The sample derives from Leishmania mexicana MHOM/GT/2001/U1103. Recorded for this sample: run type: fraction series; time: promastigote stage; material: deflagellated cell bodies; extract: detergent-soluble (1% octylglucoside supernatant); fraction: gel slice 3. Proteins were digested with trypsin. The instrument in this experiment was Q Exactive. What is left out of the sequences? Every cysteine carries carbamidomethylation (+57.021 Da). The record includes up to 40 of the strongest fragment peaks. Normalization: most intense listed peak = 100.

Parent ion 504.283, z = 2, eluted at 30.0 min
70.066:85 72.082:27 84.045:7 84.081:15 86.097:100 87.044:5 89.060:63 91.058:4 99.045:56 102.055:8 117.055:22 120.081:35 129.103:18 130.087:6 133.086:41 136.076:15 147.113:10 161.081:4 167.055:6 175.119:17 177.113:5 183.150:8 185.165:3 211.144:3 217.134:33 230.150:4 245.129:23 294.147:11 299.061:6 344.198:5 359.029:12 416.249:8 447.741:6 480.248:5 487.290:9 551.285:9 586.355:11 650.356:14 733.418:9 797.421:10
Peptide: IPFVASVM(+15.99)K 0.99
Molecular formula: C47H78N10O12S
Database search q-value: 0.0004
Protein match: Uncharacterized protein (LMXM_15_0410, E9AQ43)
Taxon: Leishmania mexicana
Residues the ladder does not order: S6-V7
Interpreted peaks: 147.11 is y1, 294.15 is y2, 480.25 is y4, 551.29 is y5, 650.36 is y6, 797.42 is y7, 447.74 is y8^2, 211.14 is b2, 129.10 is y1-18, 130.09 is y1-17, 230.15 is y2-64, 416.25 is y4-64, 487.29 is y5-64, 586.36 is y6-64, 183.15 is a2, 217.13 is int PF-28, 245.13 is int PF, 344.20 is int PFV, 70.07 is immonium P, 72.08 is immonium V, 84.08 is immonium K-17, 86.10 is immonium L/I, 120.08 is immonium F